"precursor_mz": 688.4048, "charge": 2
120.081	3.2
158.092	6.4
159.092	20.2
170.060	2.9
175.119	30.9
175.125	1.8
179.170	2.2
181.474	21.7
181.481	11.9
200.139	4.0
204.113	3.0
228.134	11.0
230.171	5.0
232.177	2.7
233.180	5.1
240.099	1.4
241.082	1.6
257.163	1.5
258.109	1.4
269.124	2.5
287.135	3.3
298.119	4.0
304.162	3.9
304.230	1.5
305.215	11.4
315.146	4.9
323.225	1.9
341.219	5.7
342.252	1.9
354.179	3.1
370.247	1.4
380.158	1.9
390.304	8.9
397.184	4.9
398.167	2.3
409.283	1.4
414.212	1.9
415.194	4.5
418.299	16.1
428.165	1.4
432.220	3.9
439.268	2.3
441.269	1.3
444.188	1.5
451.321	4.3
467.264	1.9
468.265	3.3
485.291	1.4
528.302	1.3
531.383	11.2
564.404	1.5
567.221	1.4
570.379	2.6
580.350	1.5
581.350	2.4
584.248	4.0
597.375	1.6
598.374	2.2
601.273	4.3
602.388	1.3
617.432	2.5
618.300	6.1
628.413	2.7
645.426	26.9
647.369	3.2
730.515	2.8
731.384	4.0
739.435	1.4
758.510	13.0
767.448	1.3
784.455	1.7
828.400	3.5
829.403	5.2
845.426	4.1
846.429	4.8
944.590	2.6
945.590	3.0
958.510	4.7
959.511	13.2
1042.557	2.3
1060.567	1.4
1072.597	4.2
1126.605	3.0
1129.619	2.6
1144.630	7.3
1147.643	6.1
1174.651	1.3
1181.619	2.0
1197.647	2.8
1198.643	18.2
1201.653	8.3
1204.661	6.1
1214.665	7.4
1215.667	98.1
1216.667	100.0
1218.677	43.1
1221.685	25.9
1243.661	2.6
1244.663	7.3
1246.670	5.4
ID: (+304.21)-LLNIWQER
Probability: 99%
Modifications: a TMTpro tag on the N-terminus
Share of listed intensity explained: 28%
Bonds covered: 7 of 7
Precursor neutral mass: 1374.795 Da
Assigned peaks: 175.12 y1 | 304.16 y2 | 432.22 y3 | 618.30 y4 | 731.38 y5 | 845.43 y6 | 958.51 y7 | 418.30 b1 | 531.38 b2 | 645.43 b3 | 758.51 b4 | 944.59 b5 | 158.09 y1-NH3 | 287.14 y2-NH3 | 414.21 y3-H2O | 415.19 y3-NH3 | 601.27 y4-NH3 | 828.40 y6-NH3 | 390.30 a1 | 617.43 a3 | 730.52 a4 | 341.22 internal LNI | 444.19 internal WQE | 159.09 immonium W | 305.22 intact tag | 945.59 b5 isotope

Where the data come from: Species in the dataset: Homo sapiens and Mus musculus. Recorded for this sample: run type: fraction series; material: hippocampus; tmt channels: wild type and Crbn knockout mice (4 each); fraction: 7. The proteins were cleaved with trypsin. Precursors were fragmented using HCD; instrument: Orbitrap Eclipse.